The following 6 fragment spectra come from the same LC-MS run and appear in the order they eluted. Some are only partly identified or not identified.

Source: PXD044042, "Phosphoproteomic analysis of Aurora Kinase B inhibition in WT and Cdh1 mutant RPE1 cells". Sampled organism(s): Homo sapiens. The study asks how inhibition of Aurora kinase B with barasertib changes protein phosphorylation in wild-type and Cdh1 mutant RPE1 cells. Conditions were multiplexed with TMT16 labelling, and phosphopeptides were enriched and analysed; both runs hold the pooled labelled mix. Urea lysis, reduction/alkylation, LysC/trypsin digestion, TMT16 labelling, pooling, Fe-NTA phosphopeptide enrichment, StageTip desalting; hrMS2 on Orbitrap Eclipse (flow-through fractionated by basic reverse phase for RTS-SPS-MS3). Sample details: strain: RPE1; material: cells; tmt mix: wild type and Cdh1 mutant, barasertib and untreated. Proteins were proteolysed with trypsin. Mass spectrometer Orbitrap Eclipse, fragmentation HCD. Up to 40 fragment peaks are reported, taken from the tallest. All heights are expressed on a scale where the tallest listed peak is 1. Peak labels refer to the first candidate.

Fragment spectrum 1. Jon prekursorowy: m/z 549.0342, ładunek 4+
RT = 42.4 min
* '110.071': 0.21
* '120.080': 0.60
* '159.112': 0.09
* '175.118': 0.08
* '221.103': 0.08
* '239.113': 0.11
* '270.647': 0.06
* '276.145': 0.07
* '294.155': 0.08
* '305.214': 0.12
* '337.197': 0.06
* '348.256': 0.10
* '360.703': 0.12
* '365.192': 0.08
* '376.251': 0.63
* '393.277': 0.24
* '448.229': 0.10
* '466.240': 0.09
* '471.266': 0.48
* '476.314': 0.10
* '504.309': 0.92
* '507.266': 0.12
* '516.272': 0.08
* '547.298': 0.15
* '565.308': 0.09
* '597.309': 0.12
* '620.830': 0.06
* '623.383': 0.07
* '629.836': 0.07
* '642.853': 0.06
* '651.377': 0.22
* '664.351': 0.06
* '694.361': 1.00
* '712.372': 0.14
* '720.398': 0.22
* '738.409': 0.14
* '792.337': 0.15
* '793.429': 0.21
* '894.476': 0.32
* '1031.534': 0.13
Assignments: 175.118: y_1, 471.266: y_4, 792.337: y_7, 376.251: b_1, 504.309: b_2, 651.377: b_3, 738.409: b_4, 270.647: y_5-H3PO4 2+, 597.309: y_6-H3PO4, 694.361: y_7-H3PO4, 793.429: y_8-H3PO4, 894.476: y_9-H3PO4, 1031.534: y_10-H3PO4, 516.272: y_10-H3PO4 2+, 629.836: y_13-H3PO4 2+, 720.398: b_4-H2O, 642.853: b_10-H2O 2+, 348.256: a_1, 476.314: a_2, 623.383: a_3, 221.103: internal-HT-H2O, 239.113: internal-HT, 294.155: internal-GVH, 365.192: internal-AGVH, 110.071: imm H, 120.080: imm F, 305.214: whole tag
Call: (+304.21)-AQFSVAGVHTVPGS(+79.97)PQAR
Posterior probability: 99%
Could also be: none found
Matched intensity: 82%

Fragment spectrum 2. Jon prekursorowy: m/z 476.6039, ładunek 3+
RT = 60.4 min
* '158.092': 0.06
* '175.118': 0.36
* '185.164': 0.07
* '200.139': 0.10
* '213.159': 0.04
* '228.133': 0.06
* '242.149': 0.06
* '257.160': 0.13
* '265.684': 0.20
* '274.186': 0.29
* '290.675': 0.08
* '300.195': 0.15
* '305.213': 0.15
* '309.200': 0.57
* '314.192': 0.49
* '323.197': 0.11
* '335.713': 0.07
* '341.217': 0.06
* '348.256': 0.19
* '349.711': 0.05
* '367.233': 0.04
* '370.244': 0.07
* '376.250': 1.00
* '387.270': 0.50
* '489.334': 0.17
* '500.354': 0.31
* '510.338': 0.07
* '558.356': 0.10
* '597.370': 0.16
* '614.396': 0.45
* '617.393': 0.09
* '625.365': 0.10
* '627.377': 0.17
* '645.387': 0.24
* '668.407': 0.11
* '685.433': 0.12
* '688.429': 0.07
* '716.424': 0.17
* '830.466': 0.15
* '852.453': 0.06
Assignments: 175.118: y_1, 274.186: y_2, 387.270: y_3, 500.354: y_4, 614.396: y_5, 685.433: y_6, 376.250: b_1, 489.334: b_2, 158.092: y_1-NH3, 257.160: y_2-NH3, 370.244: y_3-NH3, 597.370: y_5-NH3, 668.407: y_6-NH3, 558.356: b_3-H3PO4, 645.387: b_4-H3PO4, 716.424: b_5-H3PO4, 830.466: b_6-H3PO4, 348.256: a_1, 185.164: internal-LV-CO, 200.139: internal-NL-CO, 213.159: internal-LV, 228.133: internal-NL, 341.217: internal-NLL, 305.213: whole tag
Call: (+304.21)-AIS(+79.97)SANLLVR
Posterior probability: 70%
Could also be: (+304.21)-AISS(+79.97)ANLLVR, probability 25%
The doubt is over which residue is modified.

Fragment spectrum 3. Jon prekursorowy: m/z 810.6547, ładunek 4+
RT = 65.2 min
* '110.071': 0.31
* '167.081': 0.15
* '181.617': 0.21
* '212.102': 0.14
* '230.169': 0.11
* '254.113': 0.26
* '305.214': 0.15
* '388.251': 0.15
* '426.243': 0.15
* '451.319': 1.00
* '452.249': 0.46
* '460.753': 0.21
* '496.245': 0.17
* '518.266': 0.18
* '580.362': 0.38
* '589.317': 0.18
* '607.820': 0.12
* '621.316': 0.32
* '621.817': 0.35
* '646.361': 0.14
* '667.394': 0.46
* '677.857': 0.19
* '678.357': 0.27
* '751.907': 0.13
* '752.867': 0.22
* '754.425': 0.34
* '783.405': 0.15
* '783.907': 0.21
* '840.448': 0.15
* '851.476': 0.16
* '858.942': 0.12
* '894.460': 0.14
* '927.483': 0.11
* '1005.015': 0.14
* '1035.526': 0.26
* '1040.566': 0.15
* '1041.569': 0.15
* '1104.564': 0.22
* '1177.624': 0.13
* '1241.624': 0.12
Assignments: 451.319: y_1, 580.362: y_2, 667.394: y_3, 754.425: y_4, 851.476: y_5, 426.243: y_5 2+, 452.249: b_1, 1104.564: b_7, 1241.624: b_8, 621.316: b_8 2+, 677.857: b_9 2+, 783.405: b_11 2+, 460.753: y_6-H3PO4 2+, 1035.526: y_7-H3PO4, 518.266: y_7-H3PO4 2+, 894.460: y_14-H3PO4 2+, 927.483: b_6-CH4SO, 1040.566: b_7-CH4SO, 1177.624: b_8-CH4SO, 212.102: internal-PN, 110.071: imm H, 305.214: whole tag, 621.817: b_8 2+ iso1, 678.357: b_9 2+ iso1, 783.907: b_11 2+ iso1, 1041.569: b_7-CH4SO iso1
Call: (+304.21)-M(+15.99)PEANQLHLPNLNSQVDS(+79.97)PSSEK(+304.21)
Posterior probability: 99%
Could also be: none found
Matched intensity: 75%

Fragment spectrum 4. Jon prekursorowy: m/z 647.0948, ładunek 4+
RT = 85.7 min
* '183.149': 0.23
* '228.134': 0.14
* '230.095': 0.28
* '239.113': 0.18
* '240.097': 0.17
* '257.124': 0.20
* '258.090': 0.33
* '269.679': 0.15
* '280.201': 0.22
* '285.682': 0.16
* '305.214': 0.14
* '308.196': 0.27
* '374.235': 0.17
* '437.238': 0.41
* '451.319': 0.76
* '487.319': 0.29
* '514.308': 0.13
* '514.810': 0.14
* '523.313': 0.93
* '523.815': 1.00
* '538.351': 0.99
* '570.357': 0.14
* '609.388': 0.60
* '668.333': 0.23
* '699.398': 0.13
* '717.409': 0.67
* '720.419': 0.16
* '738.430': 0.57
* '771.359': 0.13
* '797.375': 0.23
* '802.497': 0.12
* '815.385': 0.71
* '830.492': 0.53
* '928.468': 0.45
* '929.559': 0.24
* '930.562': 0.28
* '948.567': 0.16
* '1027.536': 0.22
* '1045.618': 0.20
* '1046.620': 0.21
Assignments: 451.319: y_1, 538.351: y_2, 269.679: y_2 2+, 609.388: y_3, 738.430: y_4, 948.567: y_6, 1045.618: y_7, 523.313: y_7 2+, 815.385: b_4, 928.468: b_5, 1027.536: b_6, 720.419: y_4-H2O, 930.562: y_6-H2O, 514.308: y_7-H2O 2+, 487.319: b_2-H3PO4, 668.333: b_3-H2O, 717.409: b_4-H3PO4, 797.375: b_4-H2O, 830.492: b_5-H3PO4, 929.559: b_6-H3PO4, 228.134: internal-VQ, 230.095: internal-PC(+57.02)-CO, 257.124: internal-QQ, 258.090: internal-PC(+57.02), 308.196: internal-PPI, 437.238: internal-PPIE, 305.214: whole tag, 514.810: y_7-H2O 2+ iso1, 523.815: y_7 2+ iso1, 1046.620: y_7 iso1
Call: (+304.21)-S(+79.97)LTELVQQPC(+57.02)PPIEASK(+304.21)
Posterior probability: 98%
Could also be: none found
Matched intensity: 88%

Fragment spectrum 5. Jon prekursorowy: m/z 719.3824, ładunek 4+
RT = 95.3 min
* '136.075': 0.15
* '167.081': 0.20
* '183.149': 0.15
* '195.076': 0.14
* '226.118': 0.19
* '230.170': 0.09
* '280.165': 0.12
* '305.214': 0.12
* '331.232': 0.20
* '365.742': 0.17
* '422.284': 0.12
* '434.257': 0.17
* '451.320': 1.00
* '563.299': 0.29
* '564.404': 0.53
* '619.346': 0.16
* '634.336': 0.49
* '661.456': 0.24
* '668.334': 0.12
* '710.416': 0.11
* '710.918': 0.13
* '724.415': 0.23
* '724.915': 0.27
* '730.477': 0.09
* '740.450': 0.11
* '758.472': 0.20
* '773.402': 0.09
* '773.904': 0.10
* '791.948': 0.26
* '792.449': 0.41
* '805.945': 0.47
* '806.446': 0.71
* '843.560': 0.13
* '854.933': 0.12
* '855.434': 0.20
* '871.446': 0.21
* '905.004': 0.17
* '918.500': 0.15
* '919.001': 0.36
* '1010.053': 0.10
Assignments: 451.320: y_1, 564.404: y_2, 661.456: y_3, 331.232: y_3 2+, 434.257: b_1, 563.299: b_2, 634.336: b_3, 668.334: b_9 2+, 773.402: b_11 2+, 854.933: b_12 2+, 730.477: y_4-H3PO4, 365.742: y_4-H3PO4 2+, 843.560: y_5-H3PO4, 422.284: y_5-H3PO4 2+, 871.446: b_6-H3PO4, 619.346: b_9-H3PO4 2+, 724.415: b_11-H3PO4 2+, 805.945: b_12-H3PO4 2+, 918.500: b_14-H3PO4 2+, 226.118: internal-PQ, 136.075: imm Y, 305.214: whole tag, 724.915: b_11-H3PO4 2+ iso1, 773.904: b_11 2+ iso1, 806.446: b_12-H3PO4 2+ iso1, 855.434: b_12 2+ iso1
Call: (+304.21)-EEAPAS(+79.97)PLRPLYPQIS(+79.97)PLK(+304.21)
Posterior probability: 99%
Could also be: none found
Matched intensity: 73%

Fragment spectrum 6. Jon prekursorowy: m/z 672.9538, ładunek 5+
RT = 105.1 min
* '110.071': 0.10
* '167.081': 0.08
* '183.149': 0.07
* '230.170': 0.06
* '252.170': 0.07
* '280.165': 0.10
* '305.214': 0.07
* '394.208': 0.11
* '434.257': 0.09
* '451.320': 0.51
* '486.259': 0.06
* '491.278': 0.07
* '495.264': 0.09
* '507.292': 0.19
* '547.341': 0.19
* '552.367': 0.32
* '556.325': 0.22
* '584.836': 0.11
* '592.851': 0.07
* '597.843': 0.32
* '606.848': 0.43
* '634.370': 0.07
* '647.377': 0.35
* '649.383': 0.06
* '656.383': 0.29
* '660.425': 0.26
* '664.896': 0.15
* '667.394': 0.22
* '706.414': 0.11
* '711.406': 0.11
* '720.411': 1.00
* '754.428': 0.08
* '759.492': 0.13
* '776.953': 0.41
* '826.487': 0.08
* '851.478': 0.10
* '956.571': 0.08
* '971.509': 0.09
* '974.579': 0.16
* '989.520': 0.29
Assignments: 451.320: y_1, 552.367: y_2, 667.394: y_3, 754.428: y_4, 851.478: y_5, 434.257: b_1, 547.341: b_2, 660.425: b_3, 759.492: b_4, 974.579: b_6, 556.325: b_7 2+, 606.848: b_8 2+, 656.383: b_9 2+, 720.411: b_10 2+, 776.953: b_11 2+, 826.487: b_12 2+, 649.383: y_3-H2O, 956.571: b_6-H2O, 597.843: b_8-H2O 2+, 647.377: b_9-H2O 2+, 711.406: b_10-H2O 2+, 110.071: imm H, 305.214: whole tag
Call: (+304.21)-ELLVSQHTVQLVGGLS(+79.97)PLSS(+79.97)PSDTK(+304.21)
Posterior probability: 65%
Could also be: (+304.21)-ELLVSQHTVQLVGGLS(+79.97)PLS(+79.97)SPSDTK(+304.21), probability 20%; (+304.21)-ELLVSQHTVQLVGGLSPLS(+79.97)S(+79.97)PSDTK(+304.21), probability 15%
The doubt is over which residue is modified.